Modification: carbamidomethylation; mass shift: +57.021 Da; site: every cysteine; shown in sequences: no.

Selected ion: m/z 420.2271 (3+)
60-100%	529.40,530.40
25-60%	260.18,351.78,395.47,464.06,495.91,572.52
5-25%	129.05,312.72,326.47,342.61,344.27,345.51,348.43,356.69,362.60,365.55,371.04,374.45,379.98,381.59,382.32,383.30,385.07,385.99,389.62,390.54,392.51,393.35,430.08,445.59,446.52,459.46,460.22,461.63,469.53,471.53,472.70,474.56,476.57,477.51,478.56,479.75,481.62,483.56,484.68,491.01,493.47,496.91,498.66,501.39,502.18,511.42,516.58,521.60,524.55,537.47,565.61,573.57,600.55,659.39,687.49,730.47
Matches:
#1 ERDQASRQLR: 35%
Labelled peaks: 344.27 b6++ | 430.08 y7++ | 529.40 b4+ | 565.61 y9++ | 572.52 y4+ | 573.57 y4+ iso1 | 659.39 y5+ | 687.49 b6+ | 730.47 y6+

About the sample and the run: The proteins underwent trypsin digestion. Ions fragmented via CID. The fragment scans are low resolution (about ±0.5 m/z).